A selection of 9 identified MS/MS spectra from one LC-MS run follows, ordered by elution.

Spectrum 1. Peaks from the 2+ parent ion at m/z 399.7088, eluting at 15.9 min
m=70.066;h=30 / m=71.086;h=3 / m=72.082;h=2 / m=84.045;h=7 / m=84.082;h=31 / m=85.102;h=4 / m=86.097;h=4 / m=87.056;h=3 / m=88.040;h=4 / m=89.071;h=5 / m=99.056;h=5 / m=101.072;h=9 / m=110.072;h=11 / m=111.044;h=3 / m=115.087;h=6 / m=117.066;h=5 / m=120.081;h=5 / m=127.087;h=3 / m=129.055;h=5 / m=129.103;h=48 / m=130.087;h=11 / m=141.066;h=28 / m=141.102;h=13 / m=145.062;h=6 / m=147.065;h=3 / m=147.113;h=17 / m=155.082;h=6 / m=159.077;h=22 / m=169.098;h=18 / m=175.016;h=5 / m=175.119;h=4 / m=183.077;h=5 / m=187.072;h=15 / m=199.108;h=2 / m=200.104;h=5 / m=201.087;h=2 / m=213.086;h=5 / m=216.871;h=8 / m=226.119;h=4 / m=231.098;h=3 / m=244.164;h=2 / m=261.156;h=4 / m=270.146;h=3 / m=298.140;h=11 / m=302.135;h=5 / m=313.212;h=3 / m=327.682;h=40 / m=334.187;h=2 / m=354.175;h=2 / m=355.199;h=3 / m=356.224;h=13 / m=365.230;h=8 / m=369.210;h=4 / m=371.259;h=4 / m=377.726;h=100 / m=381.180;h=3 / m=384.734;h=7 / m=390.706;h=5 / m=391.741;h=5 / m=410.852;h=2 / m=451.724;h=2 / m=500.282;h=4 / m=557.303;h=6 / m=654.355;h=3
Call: GSPGPQGAK
Probability correct: 98%
Peak identities: imm. P = 70.066, imm. Q-NH3 = 84.045, imm. K-NH3 = 84.082, imm. Q = 101.072, a2 = 117.066, y1-H2O = 129.103, y1-NH3 = 130.087, b2 = 145.062, y1 = 147.113, y7^2 = 327.682, PQGA internal = 354.175, precursor-H2O^2 = 390.706, y5 = 500.282, y6 = 557.303, y7 = 654.355

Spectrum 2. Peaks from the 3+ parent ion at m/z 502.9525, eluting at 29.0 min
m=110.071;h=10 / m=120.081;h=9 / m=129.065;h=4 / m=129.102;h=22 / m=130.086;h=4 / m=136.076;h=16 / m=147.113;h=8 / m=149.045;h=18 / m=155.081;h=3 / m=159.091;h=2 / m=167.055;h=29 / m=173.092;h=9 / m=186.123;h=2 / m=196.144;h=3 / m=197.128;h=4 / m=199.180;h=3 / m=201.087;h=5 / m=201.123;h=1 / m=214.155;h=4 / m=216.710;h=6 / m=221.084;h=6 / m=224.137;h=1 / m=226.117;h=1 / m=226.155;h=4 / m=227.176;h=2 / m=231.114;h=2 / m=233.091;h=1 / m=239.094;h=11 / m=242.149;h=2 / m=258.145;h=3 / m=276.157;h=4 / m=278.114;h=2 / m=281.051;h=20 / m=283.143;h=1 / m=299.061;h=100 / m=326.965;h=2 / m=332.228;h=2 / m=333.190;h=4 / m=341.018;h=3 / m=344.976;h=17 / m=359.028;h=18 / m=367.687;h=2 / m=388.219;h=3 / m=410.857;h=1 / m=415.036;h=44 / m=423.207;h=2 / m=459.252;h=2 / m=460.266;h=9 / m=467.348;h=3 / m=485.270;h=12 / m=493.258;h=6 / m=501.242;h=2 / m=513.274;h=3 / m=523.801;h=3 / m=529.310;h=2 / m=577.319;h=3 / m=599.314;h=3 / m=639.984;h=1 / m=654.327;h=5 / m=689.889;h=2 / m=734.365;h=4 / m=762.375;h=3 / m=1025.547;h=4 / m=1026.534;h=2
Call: GAPKKPPQQLEWK
Probability correct: 90%
Peak identities: b2 = 129.065, y1-H2O = 129.102, y1-NH3 = 130.086, y1 = 147.113, imm. W = 159.091, b3 = 226.117, y2 = 333.190, y11^3 = 460.266, y8^2 = 513.274, y9^2 = 577.319, y11^2 = 689.889, y8 = 1025.547

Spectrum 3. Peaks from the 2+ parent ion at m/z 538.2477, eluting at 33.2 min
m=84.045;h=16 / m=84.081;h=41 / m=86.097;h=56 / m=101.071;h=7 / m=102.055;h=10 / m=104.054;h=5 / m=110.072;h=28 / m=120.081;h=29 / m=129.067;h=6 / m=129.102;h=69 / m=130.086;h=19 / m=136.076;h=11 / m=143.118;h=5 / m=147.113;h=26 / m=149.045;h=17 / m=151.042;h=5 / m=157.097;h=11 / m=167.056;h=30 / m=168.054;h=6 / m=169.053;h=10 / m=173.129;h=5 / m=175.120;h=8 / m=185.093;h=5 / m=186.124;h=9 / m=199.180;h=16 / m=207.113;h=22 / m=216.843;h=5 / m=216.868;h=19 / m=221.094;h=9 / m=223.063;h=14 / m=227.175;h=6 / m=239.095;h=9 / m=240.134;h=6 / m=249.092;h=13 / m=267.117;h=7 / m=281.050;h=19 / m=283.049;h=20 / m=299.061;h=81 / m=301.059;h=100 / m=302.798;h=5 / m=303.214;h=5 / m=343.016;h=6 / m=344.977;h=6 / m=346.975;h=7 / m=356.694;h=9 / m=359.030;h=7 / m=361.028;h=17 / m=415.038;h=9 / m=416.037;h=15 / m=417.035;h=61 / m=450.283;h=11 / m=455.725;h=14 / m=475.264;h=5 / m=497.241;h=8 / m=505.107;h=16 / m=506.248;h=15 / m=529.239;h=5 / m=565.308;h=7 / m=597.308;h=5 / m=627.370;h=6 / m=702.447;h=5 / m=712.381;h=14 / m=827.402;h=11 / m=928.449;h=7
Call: M[+15.9949]TDFDRFK
Probability correct: 99%
Peak identities: imm. K-NH3 = 84.081, imm. M = 104.054, imm. F = 120.081, y1-H2O = 129.102, y1-NH3 = 130.086, y1 = 147.113, b2-CH4SO = 185.093, a2 = 221.094, b2 = 249.092, y5^2 = 356.694, y3 = 450.283, y7-H2O^2 = 455.725, precursor-CH4SO^2 = 506.248, precursor-H2O^2 = 529.239, y4 = 565.308, y5 = 712.381, y6 = 827.402, y7 = 928.449

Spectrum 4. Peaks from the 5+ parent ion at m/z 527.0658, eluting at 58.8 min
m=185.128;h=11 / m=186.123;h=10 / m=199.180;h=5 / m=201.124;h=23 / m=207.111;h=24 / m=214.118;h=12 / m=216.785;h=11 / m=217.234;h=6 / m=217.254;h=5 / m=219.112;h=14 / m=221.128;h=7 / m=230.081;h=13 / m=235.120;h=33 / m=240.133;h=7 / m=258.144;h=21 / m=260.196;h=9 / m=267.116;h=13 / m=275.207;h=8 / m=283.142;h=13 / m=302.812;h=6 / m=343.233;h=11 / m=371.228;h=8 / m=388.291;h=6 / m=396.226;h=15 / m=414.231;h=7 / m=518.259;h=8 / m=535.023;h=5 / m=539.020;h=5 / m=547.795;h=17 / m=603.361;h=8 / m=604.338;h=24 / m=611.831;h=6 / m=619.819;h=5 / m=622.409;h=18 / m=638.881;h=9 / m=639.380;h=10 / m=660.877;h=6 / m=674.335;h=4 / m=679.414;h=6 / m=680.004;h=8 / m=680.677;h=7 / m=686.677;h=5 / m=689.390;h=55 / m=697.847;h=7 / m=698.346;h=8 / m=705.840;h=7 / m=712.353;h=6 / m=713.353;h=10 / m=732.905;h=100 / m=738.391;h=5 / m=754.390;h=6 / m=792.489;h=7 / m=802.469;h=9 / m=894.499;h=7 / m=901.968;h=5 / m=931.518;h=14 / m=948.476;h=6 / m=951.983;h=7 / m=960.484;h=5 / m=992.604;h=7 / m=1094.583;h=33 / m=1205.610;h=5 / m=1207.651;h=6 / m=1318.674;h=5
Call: LAYM[+15.9949]PHTFFIGDHANMFPHLKK
Probability correct: 90%
Peak identities: b2 = 185.128, y2 = 275.207, y3 = 388.291, y10^2 = 611.831, y5 = 622.409, y17^3 = 680.677, y12^2 = 697.847, y12^2 M+1 = 698.346, y13^2 = 754.390, y16^2 = 951.983, y10-NH3 = 1205.610

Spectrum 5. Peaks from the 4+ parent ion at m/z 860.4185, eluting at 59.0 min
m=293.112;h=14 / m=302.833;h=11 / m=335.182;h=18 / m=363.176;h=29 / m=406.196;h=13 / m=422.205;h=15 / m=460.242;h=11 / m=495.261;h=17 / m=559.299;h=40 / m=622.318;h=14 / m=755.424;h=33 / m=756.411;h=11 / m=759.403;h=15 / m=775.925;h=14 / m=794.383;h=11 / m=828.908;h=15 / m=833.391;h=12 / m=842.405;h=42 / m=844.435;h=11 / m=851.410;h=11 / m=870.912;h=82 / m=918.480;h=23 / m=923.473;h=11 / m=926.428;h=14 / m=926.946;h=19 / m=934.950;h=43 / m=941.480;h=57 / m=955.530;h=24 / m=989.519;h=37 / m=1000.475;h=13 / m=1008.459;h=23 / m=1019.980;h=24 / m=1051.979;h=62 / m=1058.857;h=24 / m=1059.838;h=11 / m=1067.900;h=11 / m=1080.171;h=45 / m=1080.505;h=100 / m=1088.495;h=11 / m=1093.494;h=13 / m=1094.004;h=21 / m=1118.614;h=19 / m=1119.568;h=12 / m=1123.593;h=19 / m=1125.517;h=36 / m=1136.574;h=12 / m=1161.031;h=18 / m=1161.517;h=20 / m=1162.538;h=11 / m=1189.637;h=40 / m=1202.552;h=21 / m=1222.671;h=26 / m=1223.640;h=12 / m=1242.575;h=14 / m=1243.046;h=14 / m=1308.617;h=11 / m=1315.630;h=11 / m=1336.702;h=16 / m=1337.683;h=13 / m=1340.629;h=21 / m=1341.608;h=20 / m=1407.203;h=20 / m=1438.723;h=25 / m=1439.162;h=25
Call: TVPGAHPVPVYAFSM[+15.9949]QGPTYREEASQTVGSMK
Probability correct: 90%
Peak identities: PGAH internal = 363.176, y4 = 422.205, PGAHPV internal = 559.299, y6 = 622.318, b8 = 759.403, y15-H2O^2 = 833.391, y15^2 = 842.405, y16^2 = 870.912, y17-NH3^2 = 926.428, b18^2 = 926.946, y17^2 = 934.950, b10 = 955.530, y18^2 = 1008.459, y19-CH4SO^2 = 1019.980, y19^2 = 1051.979, y30^3 = 1080.171, y30^3 M+1 = 1080.505, b11 = 1118.614, y20^2 = 1125.517, y21^2 = 1161.031, b12 = 1189.637, y22^2 = 1242.575, y24-CH4SO^2 = 1308.617, b13 = 1336.702, y24^2 = 1340.629

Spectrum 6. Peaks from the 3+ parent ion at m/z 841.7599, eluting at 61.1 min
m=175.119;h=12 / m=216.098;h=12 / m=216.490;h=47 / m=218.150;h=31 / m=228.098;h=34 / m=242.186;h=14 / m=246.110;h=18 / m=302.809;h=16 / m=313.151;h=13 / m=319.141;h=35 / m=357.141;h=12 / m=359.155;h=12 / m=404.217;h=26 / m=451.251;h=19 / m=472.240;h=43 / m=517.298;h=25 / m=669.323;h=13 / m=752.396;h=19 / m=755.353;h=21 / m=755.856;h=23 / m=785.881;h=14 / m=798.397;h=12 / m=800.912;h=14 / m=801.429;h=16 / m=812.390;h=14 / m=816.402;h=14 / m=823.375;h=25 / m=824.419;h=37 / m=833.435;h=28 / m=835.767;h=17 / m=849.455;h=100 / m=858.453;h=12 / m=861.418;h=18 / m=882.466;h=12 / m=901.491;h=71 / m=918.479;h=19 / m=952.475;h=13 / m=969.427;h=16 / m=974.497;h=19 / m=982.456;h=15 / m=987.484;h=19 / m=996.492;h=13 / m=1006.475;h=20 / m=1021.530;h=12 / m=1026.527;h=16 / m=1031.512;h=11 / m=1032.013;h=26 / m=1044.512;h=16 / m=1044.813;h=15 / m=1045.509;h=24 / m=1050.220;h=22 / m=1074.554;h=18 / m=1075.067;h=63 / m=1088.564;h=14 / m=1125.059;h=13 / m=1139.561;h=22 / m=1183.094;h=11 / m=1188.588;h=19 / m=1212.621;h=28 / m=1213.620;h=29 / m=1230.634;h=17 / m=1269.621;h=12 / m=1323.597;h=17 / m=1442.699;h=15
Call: SASEPSLHRTQADELPACLLSAAR
Probability correct: 90%
Peak identities: y1 = 175.119, b3-H2O = 228.098, b3 = 246.110, b4-H2O = 357.141, y9^2 = 451.251, b14^2 = 755.353, b14^2 M+1 = 755.856, y9 = 901.491, y19^2 = 1026.527, y20^2 = 1075.067, b22^2 = 1139.561, y22^2 = 1183.094

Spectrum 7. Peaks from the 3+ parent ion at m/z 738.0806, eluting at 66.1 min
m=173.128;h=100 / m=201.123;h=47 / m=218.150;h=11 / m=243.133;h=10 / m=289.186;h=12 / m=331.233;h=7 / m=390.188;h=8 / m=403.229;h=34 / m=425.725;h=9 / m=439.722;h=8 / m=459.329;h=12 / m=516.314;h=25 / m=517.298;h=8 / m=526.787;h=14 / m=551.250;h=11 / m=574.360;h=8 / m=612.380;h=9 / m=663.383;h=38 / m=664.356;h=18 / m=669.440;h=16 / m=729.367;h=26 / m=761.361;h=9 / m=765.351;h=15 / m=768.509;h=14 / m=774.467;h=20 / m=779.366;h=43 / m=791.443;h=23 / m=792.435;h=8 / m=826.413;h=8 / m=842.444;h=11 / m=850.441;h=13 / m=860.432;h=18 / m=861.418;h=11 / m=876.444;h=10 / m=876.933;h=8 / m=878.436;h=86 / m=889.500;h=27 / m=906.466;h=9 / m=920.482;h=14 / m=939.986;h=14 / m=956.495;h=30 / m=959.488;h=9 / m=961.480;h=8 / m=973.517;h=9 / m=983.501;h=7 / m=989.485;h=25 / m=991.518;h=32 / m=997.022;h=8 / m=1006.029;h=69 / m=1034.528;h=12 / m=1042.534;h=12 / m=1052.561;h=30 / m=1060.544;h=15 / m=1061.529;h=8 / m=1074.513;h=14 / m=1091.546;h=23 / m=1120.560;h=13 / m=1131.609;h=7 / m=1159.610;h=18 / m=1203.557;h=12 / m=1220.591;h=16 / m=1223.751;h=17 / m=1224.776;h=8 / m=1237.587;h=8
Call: RFNVPDPYPGSTLVGLPRVK
Probability correct: 90%
Peak identities: y12^2 = 612.380, y6 = 669.440, b6 = 729.367, y7 = 768.509, y15-NH3^2 = 791.443, b7 = 826.413, y17-NH3^2 = 889.500, b8 = 989.485, y12 = 1223.751
Likely interfering peptide: LGEHNIDVLEGNEQFINAAK (3+, m/z 737.71): y2 = 218.150, y3 = 289.186, y4 = 403.229, y5 = 516.314, y6 = 663.383, b7 = 779.366, b8 = 878.436, y8 = 920.482, b9 = 991.518, y9 = 1034.528, y10 = 1091.546, b10 = 1120.560, y11 = 1220.591

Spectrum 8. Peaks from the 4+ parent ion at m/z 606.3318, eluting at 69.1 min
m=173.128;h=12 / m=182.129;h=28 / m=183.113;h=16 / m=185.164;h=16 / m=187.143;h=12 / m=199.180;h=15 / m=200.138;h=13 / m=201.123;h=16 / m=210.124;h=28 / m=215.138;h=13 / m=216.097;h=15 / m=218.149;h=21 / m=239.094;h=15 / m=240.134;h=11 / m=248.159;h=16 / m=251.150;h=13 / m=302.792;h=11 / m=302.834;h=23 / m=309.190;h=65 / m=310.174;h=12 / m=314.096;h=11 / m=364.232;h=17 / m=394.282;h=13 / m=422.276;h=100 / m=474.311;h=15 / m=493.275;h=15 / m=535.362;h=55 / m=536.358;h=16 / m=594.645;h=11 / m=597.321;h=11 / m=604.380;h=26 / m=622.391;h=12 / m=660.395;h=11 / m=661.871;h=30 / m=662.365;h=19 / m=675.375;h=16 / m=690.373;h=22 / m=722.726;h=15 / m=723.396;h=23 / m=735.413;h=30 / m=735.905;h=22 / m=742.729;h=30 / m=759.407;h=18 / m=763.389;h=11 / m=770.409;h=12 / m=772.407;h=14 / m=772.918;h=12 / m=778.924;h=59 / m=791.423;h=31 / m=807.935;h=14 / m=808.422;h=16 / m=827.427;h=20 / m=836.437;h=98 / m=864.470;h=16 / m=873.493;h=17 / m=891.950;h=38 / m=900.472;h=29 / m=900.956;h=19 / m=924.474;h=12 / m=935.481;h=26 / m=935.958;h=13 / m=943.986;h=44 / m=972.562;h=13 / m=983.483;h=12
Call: [-17.0265]-QVVILSQDSFYRVLTSEQKAK
Probability correct: 99%
Peak identities: a2 = 183.113, y2-H2O = 200.138, y2-NH3 = 201.123, y2 = 218.149, b3 = 310.174, y4 = 474.311, y11^2 = 661.871, y6 = 690.373, y12^2 = 735.413, b20^3 = 759.407, y13-NH3^2 = 770.409, y13^2 = 778.924, y7 = 791.423, b14-NH3^2 = 807.935, y14-H2O^2 = 827.427, y14^2 = 836.437, y15-NH3^2 = 891.950, y15^2 = 900.472, b9-H2O = 935.481, y16^2 = 943.986

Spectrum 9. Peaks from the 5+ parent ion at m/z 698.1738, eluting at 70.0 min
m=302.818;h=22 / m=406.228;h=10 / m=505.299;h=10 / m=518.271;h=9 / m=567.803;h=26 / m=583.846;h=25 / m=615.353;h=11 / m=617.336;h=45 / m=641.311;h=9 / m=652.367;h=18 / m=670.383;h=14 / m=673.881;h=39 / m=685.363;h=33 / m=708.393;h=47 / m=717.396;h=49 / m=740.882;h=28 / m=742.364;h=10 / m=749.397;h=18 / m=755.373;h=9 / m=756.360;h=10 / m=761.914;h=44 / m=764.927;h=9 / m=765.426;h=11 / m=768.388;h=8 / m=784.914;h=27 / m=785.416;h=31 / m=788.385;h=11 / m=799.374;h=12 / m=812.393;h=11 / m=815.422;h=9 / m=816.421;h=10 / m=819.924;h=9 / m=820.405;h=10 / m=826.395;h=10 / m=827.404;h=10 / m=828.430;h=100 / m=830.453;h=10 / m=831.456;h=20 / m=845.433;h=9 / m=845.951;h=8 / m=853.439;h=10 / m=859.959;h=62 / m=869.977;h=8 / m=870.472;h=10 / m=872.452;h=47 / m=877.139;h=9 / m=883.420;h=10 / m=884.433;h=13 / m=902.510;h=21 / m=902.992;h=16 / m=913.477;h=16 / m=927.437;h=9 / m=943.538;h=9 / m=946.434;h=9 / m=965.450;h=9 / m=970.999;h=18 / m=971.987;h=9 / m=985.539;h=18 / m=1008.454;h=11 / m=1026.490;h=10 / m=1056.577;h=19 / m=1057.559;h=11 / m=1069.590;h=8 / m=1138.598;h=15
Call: ASQAHVRIGDVVLSIDGISAQGMTHLEAQNKIK
Probability correct: 90%
Peak identities: b10^2 = 518.271, b11^2 = 567.803, b12^2 = 617.336, b13^2 = 673.881, y12^2 = 685.363, b14-H2O^2 = 708.393, b14^2 = 717.396, y13-NH3^2 = 740.882, y13^2 = 749.397, b15-H2O^2 = 764.927, b15-NH3^2 = 765.426, y14^2 = 784.914, y14^2 M+1 = 785.416, y15-NH3^2 = 819.924, y15^2 = 828.430, b16^2 = 831.456, b17^2 = 859.959, b9-H2O = 902.510, y17^2 = 913.477, y18^2 = 970.999

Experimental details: The sample comes from Mus musculus. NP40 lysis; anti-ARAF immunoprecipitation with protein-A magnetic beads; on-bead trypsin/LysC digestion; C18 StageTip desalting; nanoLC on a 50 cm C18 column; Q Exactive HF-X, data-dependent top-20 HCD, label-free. Recorded for this sample: strain: NRAS-mutated mouse melanoma cells; material: cultured melanoma cells; medium: HAM F-12 with 10% fetal bovine serum; extract: anti-ARAF immunoprecipitation, on-bead tryptic digest. Protease used: trypsin. Measured on Q Exactive HF-X (HCD).